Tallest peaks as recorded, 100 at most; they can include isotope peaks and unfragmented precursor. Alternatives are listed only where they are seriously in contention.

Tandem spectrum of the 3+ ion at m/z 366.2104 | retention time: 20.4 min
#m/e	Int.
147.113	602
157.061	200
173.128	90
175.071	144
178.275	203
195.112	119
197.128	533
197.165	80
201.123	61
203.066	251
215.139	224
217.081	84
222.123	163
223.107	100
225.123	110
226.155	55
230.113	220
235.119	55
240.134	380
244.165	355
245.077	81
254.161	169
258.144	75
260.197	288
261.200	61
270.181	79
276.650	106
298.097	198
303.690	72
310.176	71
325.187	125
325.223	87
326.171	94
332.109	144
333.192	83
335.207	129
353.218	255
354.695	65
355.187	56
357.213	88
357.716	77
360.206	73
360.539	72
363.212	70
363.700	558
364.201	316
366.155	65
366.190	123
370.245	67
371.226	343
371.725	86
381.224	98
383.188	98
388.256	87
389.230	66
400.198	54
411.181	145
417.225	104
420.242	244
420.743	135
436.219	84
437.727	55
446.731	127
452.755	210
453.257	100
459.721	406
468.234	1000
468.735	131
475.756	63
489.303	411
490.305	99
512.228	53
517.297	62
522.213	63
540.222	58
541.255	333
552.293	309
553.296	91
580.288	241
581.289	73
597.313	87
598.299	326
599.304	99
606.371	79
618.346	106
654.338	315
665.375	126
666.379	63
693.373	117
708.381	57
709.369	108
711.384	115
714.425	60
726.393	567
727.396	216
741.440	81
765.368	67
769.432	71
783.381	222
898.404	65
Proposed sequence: EKLPRYYK
How sure: very strong
Mods: none
Calculated monoisotopic mass: 1095.6077 Da
Explained intensity: 30%
Precursor neutral mass: 1095.609 Da
Residues whose order the peaks leave open: E1-K2, P4-Y6
Fragment annotation: 147.113 [y1]; 310.176 [y2]; 726.393 [y5]; 363.700 [y5++]; 420.242 [y6++]; 258.144 [b2]; 371.226 [b3]; 475.756 [b7++]; 709.369 [y5-NH3]; 355.187 [y5-NH3++]; 240.134 [b2-H2O]; 353.218 [b3-H2O]; 606.371 [b5-H2O]; 303.690 [b5-H2O++]; 769.432 [b6-H2O]; 360.206 [parent-H2O+++]; 417.225 [int PRY]; 580.288 [int PRYY]; 360.539 [parent-H2O+++ M+1]; 364.201 [y5++ M+1]; 420.743 [y6++ M+1]; 581.289 [int PRYY M+1]; 727.396 [y5 M+1]
Probably mixed in: ISDELC[Carbamidomethyl]HPK/3 at m/z 366.85, with 201.123 [b2]; 244.165 [y2]; 381.224 [y3]; 541.255 [y4]; 654.338 [y5]; 783.381 [y6]; 898.404 [y7]

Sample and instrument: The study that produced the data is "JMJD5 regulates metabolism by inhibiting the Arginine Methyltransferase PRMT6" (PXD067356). The study's record names Homo sapiens and Mus musculus. PAC digest on HILIC beads (KingFisher) with trypsin; nanoLC on 25 cm Aurora C18 column, 70 min gradient; Orbitrap Fusion Lumos, DIA mode (45 windows). Recorded for this sample: genotype: JMJD5 wild type. Proteins were cut into peptides with trypsin. Recorded with HCD fragmentation (instrument: Orbitrap Fusion Lumos).